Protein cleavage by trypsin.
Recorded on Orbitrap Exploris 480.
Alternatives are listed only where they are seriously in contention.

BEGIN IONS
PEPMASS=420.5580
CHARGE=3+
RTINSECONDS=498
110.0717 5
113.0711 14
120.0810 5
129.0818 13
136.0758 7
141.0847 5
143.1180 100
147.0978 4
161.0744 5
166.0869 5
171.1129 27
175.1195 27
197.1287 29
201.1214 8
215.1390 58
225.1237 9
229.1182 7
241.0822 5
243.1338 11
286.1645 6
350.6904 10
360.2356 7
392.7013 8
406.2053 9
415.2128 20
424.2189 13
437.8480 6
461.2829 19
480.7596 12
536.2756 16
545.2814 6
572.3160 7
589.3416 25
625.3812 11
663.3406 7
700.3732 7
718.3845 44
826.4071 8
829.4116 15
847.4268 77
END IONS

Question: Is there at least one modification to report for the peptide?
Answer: Yes, the peptide is modified: carbamidomethylation on K9.

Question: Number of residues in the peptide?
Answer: Number of residues: 10.

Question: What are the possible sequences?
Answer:
1) AVEIEEQTK[Carbamidomethyl]R, probability 90%

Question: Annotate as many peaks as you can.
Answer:
143.1180 → a2
171.1129 → b2
175.1195 → y1
201.1214 → internal VE-CO
215.1390 → internal EI-CO
225.1237 → internal EI-H2O
229.1182 → internal VE
243.1338 → internal EI
350.6904 → y5-H2O^2+
360.2356 → y2
415.2128 → y6-H2O^2+
424.2189 → y6^2+
461.2829 → y3
480.7596 → y7^2+
536.2756 → y8-H2O^2+
545.2814 → y8^2+
572.3160 → y4-NH3
589.3416 → y4
700.3732 → y5-H2O
718.3845 → y5
829.4116 → y6-H2O
847.4268 → y6

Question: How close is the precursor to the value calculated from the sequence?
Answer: The calculated m/z is 420.5579, so the error is +0.3 ppm.

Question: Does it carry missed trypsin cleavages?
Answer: No site was missed.